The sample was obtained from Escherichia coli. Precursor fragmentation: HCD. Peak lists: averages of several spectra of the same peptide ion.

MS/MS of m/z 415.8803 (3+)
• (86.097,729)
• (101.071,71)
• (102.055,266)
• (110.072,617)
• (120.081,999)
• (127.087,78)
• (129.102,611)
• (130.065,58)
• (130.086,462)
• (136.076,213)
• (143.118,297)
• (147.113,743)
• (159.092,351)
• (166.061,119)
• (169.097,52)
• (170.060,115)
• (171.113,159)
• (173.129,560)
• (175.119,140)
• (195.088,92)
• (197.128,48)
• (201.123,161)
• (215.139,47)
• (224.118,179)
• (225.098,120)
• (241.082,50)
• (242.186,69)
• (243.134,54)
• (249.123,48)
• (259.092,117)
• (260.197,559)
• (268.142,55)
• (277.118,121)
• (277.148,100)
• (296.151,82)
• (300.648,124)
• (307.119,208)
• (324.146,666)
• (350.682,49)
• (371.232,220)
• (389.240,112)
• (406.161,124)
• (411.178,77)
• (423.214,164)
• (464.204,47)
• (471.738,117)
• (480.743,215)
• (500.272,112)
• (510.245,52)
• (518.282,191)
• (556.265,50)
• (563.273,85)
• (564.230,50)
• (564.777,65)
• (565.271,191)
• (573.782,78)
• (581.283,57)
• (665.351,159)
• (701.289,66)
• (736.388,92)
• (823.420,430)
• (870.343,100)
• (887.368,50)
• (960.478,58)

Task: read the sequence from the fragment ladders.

At charge 3+, a precursor m/z of 415.8803 gives a neutral mass of 1244.619 Da.

y ladder (C-terminus first), start = water + proton (19.018):
y1 147.113: +128.095 = K
y2 260.197: +113.084 = L/I
y3 389.240: +129.043 = E
y4 518.282: +129.042 = E
y5 665.351: +147.069 = F
y6 736.388: +71.037 = A
y7 823.420: +87.032 = S
y8 960.478: +137.058 = H
From the final y ion to the full peptide (MH+): 285.15 = possibly E + R, or V + W (order not shown)

For the b series, read from the N-terminus and start from a proton (1.007):
b 423.214: +422.207 = unidentified residues
b 510.245: +87.031 = S
b 581.283: +71.038 = A

Result: <gap 285.15>HSAFEELK, incomplete where a mass is shown. L is written for L/I.

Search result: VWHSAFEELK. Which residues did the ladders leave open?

VW accounts for the 285.15 gap (calc. 285.148).
Its calculated mass is 1244.619 Da, and the precursor gives 1244.619.

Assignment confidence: 99%
Annotation: y1 at 147.113, y2 at 260.197, y3 at 389.240, y4 at 518.282, y5 at 665.351, y6 at 736.388, y7 at 823.420, y8 at 960.478, y8^2 at 480.743, y9^2 at 573.782, b3 at 423.214, b4 at 510.245, b5 at 581.283, y1-H2O at 129.102, y1-NH3 at 130.086, y2-H2O at 242.186, y3-H2O at 371.232, y4-H2O at 500.272, y8-H2O^2 at 471.738, y9-H2O^2 at 564.777, y9-NH3^2 at 565.271, b2-H2O at 268.142, b5-H2O at 563.273, internal EL-CO at 215.139, internal HS at 225.098, internal EE-H2O at 241.082, internal EL at 243.134, internal FE-CO at 249.123, internal EE at 259.092, internal FE at 277.118, internal WH-CO at 296.151, internal WH at 324.146, internal FEE at 406.161, internal WHS at 411.178, L/I immonium at 86.097, E immonium at 102.055, H immonium at 110.072, F immonium at 120.081, W immonium at 159.092